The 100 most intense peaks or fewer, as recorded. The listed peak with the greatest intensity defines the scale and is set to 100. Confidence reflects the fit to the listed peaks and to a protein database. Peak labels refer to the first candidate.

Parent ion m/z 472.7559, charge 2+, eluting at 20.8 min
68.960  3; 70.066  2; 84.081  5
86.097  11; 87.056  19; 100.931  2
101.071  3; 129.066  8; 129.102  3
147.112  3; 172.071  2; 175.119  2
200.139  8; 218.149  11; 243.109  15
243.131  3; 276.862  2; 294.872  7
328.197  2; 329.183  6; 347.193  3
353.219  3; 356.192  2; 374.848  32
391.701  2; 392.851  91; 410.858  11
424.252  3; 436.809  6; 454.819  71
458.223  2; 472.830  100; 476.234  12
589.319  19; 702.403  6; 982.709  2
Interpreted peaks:
147.112  y(1)+ +K
218.149  y(2)+ +A
347.193  y(3)+ +E
476.234  y(4)+ +E
589.319  y(5)+ +I
702.403  y(6)+ +L
129.066  b(2)+ +AG
243.109  b(3)+ +N
356.192  b(4)+ +L
129.102  y(1)-H2O+
200.139  y(2)-H2O+
329.183  y(3)-H2O+
458.223  y(4)-H2O+
101.071  a(2)+
328.197  a(4)+
84.081  imm. K-NH3
86.097  imm. L/I
87.056  imm. N
Peptide matches:
- AGNLIEEAK: very high, 99%
Modified residues: none
Molecular formula: C40H69N11O15
Precursor error: -0.2 ppm
Share of listed intensity explained: 29%
Bonds covered: 7 of 8
Neutral mass: 943.497 Da
Order taken from the database: A1-G2

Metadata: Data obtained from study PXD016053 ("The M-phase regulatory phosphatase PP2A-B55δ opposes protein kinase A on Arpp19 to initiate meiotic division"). The sample was prepared from Xenopus laevis. The peptides result from digestion with trypsin. Source instrument: Q Exactive Plus.